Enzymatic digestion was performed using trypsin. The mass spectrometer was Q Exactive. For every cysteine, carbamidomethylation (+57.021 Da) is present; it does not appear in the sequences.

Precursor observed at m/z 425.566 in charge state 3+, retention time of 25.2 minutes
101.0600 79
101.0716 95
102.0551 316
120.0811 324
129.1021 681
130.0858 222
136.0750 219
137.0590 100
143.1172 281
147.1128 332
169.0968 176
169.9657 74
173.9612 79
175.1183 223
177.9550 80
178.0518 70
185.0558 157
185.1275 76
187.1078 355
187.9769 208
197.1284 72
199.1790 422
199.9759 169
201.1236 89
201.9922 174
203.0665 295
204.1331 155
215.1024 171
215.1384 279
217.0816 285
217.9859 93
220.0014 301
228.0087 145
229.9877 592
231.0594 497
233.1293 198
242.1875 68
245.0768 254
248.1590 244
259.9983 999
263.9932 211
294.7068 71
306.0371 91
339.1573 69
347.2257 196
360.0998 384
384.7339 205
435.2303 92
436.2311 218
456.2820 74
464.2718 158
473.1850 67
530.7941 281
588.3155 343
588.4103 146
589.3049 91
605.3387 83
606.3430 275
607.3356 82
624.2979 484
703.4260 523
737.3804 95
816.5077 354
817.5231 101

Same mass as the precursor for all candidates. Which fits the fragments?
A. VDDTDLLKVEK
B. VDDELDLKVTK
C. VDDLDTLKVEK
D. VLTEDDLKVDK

B, VDDELDLKVTK.

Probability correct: 0.99
Peak annotations: {"immonium E": 102.0551, "y1-H2O": 129.1021, "y1-NH3": 130.0858, "y1": 147.1128, "a2": 187.1078, "b2": 215.1024, "y2": 248.1590, "y5++": 294.7068, "y3": 347.2257, "int DDE": 360.0998, "int DLKV": 456.2820, "y8-H2O++": 464.2718, "int DDEL": 473.1850, "y9++": 530.7941, "y10++": 588.3155, "y5": 588.4103, "y6": 703.4260, "y7": 816.5077}